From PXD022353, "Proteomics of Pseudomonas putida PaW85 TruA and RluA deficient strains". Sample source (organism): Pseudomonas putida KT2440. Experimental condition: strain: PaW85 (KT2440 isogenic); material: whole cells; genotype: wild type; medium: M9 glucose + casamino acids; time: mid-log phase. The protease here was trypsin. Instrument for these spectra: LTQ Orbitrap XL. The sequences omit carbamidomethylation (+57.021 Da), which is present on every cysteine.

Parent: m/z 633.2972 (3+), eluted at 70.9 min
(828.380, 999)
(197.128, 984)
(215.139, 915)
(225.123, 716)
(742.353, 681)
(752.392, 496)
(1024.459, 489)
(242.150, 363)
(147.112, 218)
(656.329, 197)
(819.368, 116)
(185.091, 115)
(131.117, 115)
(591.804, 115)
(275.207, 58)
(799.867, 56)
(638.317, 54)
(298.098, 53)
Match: ELGDGDEGHNEVEELKK
How sure: 90%
Monoisotopic mass: 1896.8701 Da; Error: -0.2 ppm; Matched intensity: 60%; Bonds covered: 7 of 16; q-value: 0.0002; Protein: Lon protease (lon-II, Q88KI8)
Peak assignments: 147.112 y1; 215.139 a2; 225.123 b2-H2O; 275.207 y2; 591.804 y10^2; 656.329 y11^2; 742.353 y13^2; 799.867 y14^2; 819.368 y15-H2O^2; 828.380 y15^2